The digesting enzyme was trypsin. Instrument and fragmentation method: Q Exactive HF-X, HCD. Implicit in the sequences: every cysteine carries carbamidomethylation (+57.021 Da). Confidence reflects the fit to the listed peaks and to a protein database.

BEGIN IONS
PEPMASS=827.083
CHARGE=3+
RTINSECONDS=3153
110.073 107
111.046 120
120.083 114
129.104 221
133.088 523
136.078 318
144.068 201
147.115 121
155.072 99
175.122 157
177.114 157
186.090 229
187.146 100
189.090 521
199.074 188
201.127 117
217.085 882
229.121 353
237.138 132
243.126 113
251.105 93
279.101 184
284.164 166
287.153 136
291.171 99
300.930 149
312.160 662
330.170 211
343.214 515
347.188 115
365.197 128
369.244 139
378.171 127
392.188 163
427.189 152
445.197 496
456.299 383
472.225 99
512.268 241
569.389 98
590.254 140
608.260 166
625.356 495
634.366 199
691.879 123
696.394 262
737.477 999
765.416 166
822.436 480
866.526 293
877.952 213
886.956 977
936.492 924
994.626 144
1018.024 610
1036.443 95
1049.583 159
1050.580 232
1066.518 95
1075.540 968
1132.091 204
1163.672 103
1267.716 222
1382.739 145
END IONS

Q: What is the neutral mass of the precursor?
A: Using (m/z − 1.00728) × 3, the mass is 2478.227 Da.

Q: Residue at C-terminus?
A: Residue: arginine (R).

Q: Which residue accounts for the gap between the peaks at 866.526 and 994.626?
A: Difference 128.100, in line with lysine (K) (residue mass 128.095).

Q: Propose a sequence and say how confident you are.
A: DTIDYVENFDGSEKEPAILPAR [99%]

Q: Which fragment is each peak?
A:
120.083	imm(F)
136.078	imm(Y)
175.122	y1
189.090	a2
199.074	b2-H2O
201.127	int(ID-CO)
217.085	b2
229.121	int(ID)
251.105	int(DY-CO)
279.101	int(DY)
312.160	b3-H2O
330.170	b3
343.214	y3
369.244	y7++
378.171	int(DYV)
392.188	int(IDY)
427.189	b4-H2O
445.197	b4
456.299	y4
569.389	y5
590.254	b5-H2O
608.260	b5
625.356	y12-H2O++
634.366	y12++
691.879	y13++
737.477	y7
765.416	y14++
822.436	y15++
866.526	y8
877.952	y16-H2O++
886.956	y16++
936.492	y17++
994.626	y9
1018.024	y18++
1075.540	y19++
1132.091	y20++
1267.716	y12
1382.739	y13